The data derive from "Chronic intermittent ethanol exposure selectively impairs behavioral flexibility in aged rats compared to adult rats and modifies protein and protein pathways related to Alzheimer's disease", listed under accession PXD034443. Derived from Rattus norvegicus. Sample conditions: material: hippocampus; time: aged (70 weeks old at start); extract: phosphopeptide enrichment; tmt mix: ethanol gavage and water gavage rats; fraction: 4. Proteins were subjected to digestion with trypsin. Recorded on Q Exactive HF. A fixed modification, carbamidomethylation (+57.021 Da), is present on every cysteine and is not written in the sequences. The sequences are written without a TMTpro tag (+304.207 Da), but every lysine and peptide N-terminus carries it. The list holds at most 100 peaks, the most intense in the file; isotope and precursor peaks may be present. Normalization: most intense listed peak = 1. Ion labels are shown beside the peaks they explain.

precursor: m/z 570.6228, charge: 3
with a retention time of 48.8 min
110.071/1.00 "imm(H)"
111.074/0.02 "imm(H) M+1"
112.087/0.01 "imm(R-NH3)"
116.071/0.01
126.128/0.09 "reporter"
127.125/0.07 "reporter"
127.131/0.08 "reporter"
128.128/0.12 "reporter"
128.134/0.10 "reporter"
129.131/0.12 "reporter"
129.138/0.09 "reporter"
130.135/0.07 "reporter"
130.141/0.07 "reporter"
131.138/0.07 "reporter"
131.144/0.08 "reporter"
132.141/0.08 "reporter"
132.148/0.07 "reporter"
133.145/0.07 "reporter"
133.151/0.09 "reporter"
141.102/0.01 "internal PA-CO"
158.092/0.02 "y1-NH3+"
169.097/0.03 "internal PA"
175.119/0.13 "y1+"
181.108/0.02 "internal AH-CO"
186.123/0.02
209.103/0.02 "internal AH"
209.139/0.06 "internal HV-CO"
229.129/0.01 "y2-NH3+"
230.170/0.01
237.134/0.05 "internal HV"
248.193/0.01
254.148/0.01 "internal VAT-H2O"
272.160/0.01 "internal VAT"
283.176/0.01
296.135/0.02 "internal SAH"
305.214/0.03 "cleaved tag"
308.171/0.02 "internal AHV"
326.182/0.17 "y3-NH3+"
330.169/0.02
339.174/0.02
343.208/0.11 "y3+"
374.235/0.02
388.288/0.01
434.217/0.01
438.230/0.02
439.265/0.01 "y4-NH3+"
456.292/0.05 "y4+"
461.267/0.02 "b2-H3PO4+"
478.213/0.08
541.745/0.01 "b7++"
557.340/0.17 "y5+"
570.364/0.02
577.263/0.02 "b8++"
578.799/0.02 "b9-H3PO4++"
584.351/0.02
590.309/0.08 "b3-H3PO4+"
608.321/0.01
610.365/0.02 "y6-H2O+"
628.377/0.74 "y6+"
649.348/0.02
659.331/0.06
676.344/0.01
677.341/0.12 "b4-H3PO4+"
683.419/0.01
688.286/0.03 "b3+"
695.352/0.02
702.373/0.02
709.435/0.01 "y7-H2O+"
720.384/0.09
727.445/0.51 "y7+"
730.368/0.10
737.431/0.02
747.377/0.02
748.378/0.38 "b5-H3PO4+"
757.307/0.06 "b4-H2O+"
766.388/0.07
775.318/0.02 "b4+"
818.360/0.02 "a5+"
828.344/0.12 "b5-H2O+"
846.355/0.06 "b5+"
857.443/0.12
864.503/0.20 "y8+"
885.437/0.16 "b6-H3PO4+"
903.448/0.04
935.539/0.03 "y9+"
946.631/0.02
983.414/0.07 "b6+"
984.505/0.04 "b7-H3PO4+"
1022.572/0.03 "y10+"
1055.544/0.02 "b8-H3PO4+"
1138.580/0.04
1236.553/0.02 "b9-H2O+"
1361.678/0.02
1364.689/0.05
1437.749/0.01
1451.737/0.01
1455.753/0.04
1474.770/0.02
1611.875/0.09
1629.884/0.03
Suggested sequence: S[Phospho]SESAHVATLPAR
Posterior probability: 65%
Other contenders: SS[Phospho]ESAHVATLPAR [30%]
The doubt is over which residue is modified.
Organism: Rattus norvegicus; Observed mass: 1708.847 Da